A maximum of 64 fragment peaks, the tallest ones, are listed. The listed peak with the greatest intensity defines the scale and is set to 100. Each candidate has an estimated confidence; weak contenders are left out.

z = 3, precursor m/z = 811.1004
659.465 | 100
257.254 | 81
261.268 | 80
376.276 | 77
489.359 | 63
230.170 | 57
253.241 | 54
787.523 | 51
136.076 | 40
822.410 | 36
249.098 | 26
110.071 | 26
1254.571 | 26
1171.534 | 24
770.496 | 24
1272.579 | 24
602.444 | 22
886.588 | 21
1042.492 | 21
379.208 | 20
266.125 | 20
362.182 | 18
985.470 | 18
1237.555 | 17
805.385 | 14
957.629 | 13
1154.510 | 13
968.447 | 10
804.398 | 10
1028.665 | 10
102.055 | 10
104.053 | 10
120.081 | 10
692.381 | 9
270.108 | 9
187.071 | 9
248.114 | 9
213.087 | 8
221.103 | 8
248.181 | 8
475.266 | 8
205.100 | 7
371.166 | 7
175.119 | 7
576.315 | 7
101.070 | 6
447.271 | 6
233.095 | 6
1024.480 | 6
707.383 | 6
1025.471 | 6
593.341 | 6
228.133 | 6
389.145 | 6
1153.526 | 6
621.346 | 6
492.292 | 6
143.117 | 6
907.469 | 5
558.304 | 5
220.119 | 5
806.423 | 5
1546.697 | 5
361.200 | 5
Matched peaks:
y4: 659.465
y1: 376.276
y2: 489.359
tag ion: 230.170
y5: 787.523
imm Y: 136.076
b8: 822.410
b2-NH3: 249.098
imm H: 110.071
b12-H2O: 1254.571
b11: 1171.534
y5-NH3: 770.496
b12: 1272.579
y3: 602.444
y6: 886.588
b10: 1042.492
b3: 379.208
b2: 266.125
b3-NH3: 362.182
b9: 985.470
b8-NH3: 805.385
y7: 957.629
b11-NH3: 1154.510
b9-NH3: 968.447
b8-H2O: 804.398
y8: 1028.665
imm E: 102.055
imm M: 104.053
GE internal: 187.071
b2-H2O: 248.114
b4-NH3: 475.266
TM-CO internal: 205.100
b5-NH3: 576.315
a1: 101.070
TM internal: 233.095
b10-H2O: 1024.480
b7: 707.383
b10-NH3: 1025.471
b5: 593.341
VQ internal: 228.133
b11-H2O: 1153.526
b4: 492.292
b3-H2O: 361.200
Likeliest peptide: QHLLTGGDYGETMAAVQGLLK(+229.16) 99%
Modifications: a TMT 6/10/11-plex tag on K21
Theoretical neutral mass: 2430.2780 Da
Matched intensity: 72%
Taxon: Mytilus galloprovincialis
Observed mass: 2430.279 Da

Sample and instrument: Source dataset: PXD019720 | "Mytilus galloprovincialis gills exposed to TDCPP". The biological material was derived from Mytilus galloprovincialis. Gill proteins extracted in urea/thiourea/CHAPS, pooled (4 gills), acetone-precipitated, reduced, alkylated, trypsin-digested, TMT6plex-labelled, high-pH reversed-phase fractionated (8 fractions); nanoLC-MS/MS on an LTQ Orbitrap Elite. Conditions of this sample: run type: fraction series; material: gills; mixed conditions: control, solvent control (acetone) and TDCPP 10 µg/L at 7 and 28 days; extract: high pH reversed-phase peptide fraction; fraction: fraction 5. Enzymatic digestion was performed using trypsin. Mass spectrometer: LTQ Orbitrap Elite.